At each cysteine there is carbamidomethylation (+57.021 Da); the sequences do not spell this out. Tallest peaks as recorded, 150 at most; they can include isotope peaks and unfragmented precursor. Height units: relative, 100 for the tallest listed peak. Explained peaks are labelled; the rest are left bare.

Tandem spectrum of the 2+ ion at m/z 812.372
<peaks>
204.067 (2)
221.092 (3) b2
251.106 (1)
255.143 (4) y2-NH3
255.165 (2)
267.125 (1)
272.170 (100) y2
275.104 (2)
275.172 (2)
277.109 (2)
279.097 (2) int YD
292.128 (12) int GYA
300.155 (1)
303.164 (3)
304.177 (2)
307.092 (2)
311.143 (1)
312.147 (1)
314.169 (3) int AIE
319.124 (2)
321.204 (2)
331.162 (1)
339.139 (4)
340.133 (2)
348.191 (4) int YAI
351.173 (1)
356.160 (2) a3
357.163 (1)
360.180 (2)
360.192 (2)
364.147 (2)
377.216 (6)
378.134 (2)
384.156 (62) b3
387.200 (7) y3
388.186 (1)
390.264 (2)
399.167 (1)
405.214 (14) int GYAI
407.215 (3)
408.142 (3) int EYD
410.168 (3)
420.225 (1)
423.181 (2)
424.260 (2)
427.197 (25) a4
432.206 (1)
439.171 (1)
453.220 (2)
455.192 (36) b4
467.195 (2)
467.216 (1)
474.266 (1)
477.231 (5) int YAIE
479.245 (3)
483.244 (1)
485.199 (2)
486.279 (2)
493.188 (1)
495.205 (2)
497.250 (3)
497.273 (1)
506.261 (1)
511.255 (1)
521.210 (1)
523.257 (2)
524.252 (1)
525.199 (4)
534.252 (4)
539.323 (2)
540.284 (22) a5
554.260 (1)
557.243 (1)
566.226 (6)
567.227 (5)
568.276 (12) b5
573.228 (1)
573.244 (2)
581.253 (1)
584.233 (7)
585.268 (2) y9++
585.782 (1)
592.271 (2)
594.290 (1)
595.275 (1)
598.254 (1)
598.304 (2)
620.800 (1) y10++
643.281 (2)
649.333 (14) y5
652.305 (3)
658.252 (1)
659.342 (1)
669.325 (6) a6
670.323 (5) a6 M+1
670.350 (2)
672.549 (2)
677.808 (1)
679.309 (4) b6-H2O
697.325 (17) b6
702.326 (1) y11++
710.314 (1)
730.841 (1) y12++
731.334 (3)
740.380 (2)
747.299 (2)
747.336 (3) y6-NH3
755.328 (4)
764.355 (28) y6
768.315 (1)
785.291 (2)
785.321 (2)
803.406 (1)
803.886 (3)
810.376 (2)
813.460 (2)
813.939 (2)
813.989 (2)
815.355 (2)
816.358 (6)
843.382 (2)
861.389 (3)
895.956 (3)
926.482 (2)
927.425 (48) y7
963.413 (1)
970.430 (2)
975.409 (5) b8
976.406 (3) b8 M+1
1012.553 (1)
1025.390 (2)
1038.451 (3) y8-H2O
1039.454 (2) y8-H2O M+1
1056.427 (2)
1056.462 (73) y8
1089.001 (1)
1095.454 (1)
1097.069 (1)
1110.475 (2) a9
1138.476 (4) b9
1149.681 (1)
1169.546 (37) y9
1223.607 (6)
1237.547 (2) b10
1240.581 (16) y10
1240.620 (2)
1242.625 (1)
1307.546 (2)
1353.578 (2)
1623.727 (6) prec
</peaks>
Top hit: YGYAIEYDYVDPR (secure)
Modifications: none | Molecular formula: C76H102N16O24 | Calculated monoisotopic mass: 1622.7253 Da | Explained intensity: 73% | Source protein: tRNA uridine 5-carboxymethylaminomethyl modification enzyme MnmG (mnmG, B8GW33) | Taxon: Caulobacter vibrioides | Neutral mass: 1622.729 Da | Stretches of unproven order: P12-R13

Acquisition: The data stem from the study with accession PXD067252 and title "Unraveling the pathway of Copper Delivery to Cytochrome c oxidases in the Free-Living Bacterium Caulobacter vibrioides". This sample is of Caulobacter vibrioides NA1000 origin. Sample details: strain: NA1000; material: whole cells. Protein cleavage by trypsin. Spectra from timsTOF Pro.